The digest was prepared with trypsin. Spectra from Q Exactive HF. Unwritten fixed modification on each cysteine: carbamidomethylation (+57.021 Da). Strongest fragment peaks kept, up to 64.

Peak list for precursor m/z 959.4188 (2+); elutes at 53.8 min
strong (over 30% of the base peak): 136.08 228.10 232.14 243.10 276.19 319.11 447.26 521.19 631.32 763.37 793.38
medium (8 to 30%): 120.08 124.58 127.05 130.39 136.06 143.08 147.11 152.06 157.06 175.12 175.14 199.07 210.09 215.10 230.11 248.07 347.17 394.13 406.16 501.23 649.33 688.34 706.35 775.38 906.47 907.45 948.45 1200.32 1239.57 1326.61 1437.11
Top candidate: (+26.02)-TDYDASGSFGQPATFDGR (prob. 0.90)
Mods: an acetaldehyde adduct on the N-terminus; Share of listed intensity explained: 40%; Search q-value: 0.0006; Organism: Planoprotostelium fungivorum; Observed mass: 1916.823 Da; Order taken from the database: T1-D2, G7-F9, G10-Q11, P12-F15
Annotation: [(120.08, "imm. F"), (136.08, "imm. Y"), (175.12, "y1"), (215.10, "a2"), (232.14, "y2"), (243.10, "b2"), (347.17, "y3"), (394.13, "DYD internal"), (406.16, "b3"), (521.19, "b4"), (763.37, "y7"), (948.45, "y9"), (1239.57, "y12"), (1326.61, "y13")]